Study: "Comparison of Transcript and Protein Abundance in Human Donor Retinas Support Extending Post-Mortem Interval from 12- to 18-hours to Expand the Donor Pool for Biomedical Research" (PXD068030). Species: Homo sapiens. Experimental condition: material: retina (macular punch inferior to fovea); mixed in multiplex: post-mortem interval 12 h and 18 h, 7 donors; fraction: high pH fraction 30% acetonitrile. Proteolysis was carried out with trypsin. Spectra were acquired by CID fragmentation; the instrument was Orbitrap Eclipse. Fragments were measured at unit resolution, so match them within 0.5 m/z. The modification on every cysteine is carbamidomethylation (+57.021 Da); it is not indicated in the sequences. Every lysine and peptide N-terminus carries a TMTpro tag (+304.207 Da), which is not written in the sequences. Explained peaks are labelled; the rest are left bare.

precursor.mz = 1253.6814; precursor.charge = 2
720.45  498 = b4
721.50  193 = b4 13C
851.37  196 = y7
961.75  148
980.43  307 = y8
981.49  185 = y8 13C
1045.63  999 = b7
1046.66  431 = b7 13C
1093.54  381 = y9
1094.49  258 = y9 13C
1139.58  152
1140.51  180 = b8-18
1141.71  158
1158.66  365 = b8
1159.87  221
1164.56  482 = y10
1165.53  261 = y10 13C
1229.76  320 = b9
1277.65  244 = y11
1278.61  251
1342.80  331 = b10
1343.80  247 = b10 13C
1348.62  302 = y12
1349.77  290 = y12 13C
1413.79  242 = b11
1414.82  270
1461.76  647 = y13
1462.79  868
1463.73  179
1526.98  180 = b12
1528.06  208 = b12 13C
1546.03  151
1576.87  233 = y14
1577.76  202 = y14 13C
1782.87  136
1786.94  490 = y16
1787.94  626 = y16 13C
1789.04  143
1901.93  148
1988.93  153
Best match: TLSNPLDLALALETTNSLCR
ID confidence: 90%
Modifications: only the fixed ones | Theoretical neutral mass: 2505.3433 Da | Precursor mass error: +2.0 ppm | Share of listed intensity explained: 76% | Cleavages seen: 9 of 19 | Measured neutral mass: 2505.348 Da